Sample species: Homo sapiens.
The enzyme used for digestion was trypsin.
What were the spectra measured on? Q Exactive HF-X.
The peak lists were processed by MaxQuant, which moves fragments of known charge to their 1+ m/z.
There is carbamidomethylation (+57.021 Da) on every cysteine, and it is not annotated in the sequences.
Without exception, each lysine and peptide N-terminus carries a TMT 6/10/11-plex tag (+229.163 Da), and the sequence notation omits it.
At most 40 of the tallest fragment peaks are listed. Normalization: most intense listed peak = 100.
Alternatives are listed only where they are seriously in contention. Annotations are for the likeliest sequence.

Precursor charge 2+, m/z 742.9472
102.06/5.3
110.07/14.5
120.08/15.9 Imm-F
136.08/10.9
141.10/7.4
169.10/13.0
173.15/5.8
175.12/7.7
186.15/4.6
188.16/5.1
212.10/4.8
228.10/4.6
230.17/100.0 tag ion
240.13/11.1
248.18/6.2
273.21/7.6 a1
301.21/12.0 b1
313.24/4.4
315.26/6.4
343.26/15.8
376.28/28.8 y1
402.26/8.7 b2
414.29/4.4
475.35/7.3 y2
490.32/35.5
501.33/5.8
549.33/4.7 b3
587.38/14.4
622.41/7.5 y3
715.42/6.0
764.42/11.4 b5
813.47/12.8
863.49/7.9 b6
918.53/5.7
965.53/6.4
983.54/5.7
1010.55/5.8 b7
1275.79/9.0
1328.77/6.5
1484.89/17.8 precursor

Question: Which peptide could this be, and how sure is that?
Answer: ATFTNVFVK
Confidence: 99%